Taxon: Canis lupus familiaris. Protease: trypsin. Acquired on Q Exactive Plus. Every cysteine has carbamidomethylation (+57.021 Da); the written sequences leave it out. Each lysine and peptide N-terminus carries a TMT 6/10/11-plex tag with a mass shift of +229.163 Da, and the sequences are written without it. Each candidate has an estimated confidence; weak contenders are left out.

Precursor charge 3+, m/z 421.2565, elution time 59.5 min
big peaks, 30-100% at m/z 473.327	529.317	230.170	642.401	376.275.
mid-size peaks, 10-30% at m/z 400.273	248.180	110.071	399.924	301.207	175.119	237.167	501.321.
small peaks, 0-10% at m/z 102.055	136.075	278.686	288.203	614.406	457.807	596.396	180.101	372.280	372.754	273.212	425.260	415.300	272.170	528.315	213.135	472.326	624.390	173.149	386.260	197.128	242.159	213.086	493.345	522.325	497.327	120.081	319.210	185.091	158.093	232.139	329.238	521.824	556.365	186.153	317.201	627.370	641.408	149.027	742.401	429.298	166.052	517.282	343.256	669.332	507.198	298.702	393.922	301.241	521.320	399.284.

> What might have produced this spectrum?
#1 AVEIM[+15.9949]PK, high

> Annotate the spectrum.
102.055 [Imm-E] | 230.170 [whole tag] | 237.167 [y2^2] | 273.212 [a1] | 301.207 [b1] | 372.280 [a2] | 376.275 [y1] | 399.924 [p-CH4SO^3] | 400.273 [b2] | 473.327 [y2] | 501.321 [a3] | 529.317 [b3] | 556.365 [y3-CH4SO] | 614.406 [a4] | 624.390 [b4-H2O] | 642.401 [b4]